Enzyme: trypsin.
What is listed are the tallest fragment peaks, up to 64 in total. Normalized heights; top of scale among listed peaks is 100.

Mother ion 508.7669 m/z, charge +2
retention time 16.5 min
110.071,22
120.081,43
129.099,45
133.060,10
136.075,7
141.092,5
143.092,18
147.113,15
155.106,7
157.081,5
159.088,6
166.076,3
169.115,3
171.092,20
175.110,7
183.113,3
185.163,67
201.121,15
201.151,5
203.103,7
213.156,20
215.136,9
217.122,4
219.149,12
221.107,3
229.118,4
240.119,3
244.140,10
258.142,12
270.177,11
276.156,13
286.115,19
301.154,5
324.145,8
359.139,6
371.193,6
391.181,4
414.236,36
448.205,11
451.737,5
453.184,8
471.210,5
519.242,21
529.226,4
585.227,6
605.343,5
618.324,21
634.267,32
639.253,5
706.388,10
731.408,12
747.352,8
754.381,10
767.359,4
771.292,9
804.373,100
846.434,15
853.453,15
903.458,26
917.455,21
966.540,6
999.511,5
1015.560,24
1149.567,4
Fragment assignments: 147.113: y1 +K, 276.156: y2 +E, 391.181: y3 +D, 448.205: y4 +G, 519.242: y5 +A, 634.267: y6 +D, 747.352: y7 +I, 804.373: y8 +G, 917.455: y9 +L, 213.156: b2 +VL, 270.177: b3 +G, 258.142: y2-H2O, 185.163: a2
Possible identities:
#1 VLGIDAGDEK: 99%
Modified residues: none | Monoisotopic mass: 1015.5186 Da | Explained intensity: 38% | Cleavages seen: 9 of 9 | Observed mass: 1015.519 Da | Order not shown by the fragments: none